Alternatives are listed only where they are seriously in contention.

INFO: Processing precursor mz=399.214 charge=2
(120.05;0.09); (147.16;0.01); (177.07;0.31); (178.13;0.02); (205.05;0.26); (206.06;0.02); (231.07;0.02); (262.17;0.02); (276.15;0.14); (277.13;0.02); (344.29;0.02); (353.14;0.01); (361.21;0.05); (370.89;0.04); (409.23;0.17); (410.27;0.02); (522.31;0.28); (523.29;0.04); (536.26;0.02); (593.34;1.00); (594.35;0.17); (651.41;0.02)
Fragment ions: 147.16 is y1 +K; 262.17 is y2 +D; 409.23 is y3 +F; 522.31 is y4 +L; 593.34 is y5 +A; 370.89 is y6^2 +F; 205.05 is b2 +GF; 276.15 is b3 +A; 536.26 is b5 +LF; 177.07 is a2; 361.21 is a4; 120.05 is Imm-F; 410.27 is y3 13C; 523.29 is y4 13C; 594.35 is y5 13C
Proposed peptide: GFALFDK
Confidence: 0.99
PTMs: none
Calculated monoisotopic mass: 796.4119 Da
Bonds covered: 6 of 6
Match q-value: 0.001
Protein: Lppt protein (mhp384, Q600S0)
Protein positions: 931-937
Residues the ladder does not order: none

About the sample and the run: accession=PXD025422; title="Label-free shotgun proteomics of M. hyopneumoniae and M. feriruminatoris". Species listed for the study: Mesomycoplasma hyopneumoniae 232 and Mycoplasma feriruminatoris. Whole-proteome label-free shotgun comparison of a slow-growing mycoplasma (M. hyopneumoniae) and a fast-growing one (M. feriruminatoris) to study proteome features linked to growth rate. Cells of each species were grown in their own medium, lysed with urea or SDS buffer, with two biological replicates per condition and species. The proteins were cleaved with trypsin. Instrument used: LTQ Orbitrap Velos. Fragmentation used: CID. Fragment tolerance: 0.5 m/z.